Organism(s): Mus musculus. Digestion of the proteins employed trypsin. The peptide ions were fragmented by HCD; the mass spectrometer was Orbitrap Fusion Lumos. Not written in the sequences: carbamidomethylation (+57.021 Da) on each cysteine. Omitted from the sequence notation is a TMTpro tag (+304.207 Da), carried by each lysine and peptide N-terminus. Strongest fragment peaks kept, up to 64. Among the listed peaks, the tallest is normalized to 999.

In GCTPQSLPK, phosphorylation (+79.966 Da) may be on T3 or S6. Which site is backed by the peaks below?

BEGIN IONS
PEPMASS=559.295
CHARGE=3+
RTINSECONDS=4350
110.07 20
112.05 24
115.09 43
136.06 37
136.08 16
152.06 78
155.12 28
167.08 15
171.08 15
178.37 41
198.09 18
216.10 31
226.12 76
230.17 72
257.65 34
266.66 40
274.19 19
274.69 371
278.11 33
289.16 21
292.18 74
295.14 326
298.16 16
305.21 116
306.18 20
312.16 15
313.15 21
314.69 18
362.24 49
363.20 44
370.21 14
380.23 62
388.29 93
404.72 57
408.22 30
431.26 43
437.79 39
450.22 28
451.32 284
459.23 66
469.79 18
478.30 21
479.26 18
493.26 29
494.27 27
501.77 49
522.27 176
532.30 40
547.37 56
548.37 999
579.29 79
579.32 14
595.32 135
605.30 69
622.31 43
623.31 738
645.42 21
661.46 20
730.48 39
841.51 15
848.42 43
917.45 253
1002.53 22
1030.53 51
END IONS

Answer: S6 (GCTPQS[Phospho]LPK). Ion(s) b3 at 623.31 and b5 at 848.42: match for S6, no match for T3.

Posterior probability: 99%
Peaks accounted for:
451.32,y1
548.37,y2
274.69,y2++
661.46,y3
362.24,b1
522.27,b2
623.31,b3
848.42,b5
730.48,y4-H3PO4
478.30,y6-H3PO4++
605.30,b3-H2O
917.45,b6-H3PO4
1030.53,b7-H3PO4
494.27,a2
595.32,a3
226.12,internal PQ
305.21,whole tag